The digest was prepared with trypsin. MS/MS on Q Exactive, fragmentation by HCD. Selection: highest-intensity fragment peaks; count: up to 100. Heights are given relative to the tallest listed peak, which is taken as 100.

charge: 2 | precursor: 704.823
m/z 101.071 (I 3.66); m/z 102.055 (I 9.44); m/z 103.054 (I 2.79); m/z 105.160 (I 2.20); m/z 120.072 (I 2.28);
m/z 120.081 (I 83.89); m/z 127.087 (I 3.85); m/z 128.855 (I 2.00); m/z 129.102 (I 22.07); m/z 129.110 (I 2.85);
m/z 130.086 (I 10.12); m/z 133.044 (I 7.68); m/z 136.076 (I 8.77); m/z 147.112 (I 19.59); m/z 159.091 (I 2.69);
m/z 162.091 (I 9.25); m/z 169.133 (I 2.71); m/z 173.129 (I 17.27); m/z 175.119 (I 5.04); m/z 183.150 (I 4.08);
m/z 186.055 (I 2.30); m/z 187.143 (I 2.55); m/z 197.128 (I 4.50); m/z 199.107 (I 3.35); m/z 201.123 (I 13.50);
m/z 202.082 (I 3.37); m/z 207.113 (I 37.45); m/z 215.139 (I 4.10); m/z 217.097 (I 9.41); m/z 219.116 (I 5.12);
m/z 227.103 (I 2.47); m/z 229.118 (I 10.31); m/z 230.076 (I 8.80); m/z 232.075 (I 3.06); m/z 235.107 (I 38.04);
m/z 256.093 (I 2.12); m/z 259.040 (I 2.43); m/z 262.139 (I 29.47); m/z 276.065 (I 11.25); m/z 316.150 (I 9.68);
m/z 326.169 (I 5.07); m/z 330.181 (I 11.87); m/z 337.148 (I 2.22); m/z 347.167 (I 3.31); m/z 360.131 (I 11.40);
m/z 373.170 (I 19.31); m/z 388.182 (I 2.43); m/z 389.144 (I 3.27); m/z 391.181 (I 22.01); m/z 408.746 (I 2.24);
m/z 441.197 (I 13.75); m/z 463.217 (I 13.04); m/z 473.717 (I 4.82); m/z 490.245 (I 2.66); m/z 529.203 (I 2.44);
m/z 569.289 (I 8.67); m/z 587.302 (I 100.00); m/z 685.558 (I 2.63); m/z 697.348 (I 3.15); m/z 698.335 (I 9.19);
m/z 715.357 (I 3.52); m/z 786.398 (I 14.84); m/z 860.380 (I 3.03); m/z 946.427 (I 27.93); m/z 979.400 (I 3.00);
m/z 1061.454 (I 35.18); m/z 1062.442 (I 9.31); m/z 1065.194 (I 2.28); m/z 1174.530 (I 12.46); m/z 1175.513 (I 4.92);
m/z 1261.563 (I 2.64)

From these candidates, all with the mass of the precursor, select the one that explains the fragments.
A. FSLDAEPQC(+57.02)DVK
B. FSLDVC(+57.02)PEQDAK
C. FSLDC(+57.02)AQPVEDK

The answer is C. Looking at matched b and y ions, we get 8 for A, 8 for B and 14 for C.

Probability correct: 0.99
Assigned peaks: 101.071 (imm(Q)) | 102.055 (imm(E)) | 120.081 (imm(F)) | 129.102 (y1-H2O) | 130.086 (y1-NH3) | 133.044 (imm(C(cam))) | 147.112 (y1) | 169.133 (int PV-CO) | 173.129 (int SL-CO) | 197.128 (int PV) | 201.123 (int SL) | 207.113 (a2) | 217.097 (b2-H2O) | 229.118 (int LD) | 232.075 (int C(+57.02)A) | 235.107 (b2) | 262.139 (y2) | 276.065 (int DC(+57.02)) | 316.150 (int SLD) | 326.169 (int PVE) | 330.181 (b3-H2O) | 360.131 (int C(+57.02)AQ) | 373.170 (y3-H2O) | 391.181 (y3) | 441.197 (int PVED) | 463.217 (b4) | 473.717 (y8 2+) | 490.245 (y4) | 569.289 (y5-H2O) | 587.302 (y5) | 697.348 (y6-H2O) | 698.335 (y6-NH3) | 715.357 (y6) | 786.398 (y7) | 946.427 (y8) | 1061.454 (y9) | 1174.530 (y10) | 1261.563 (y11)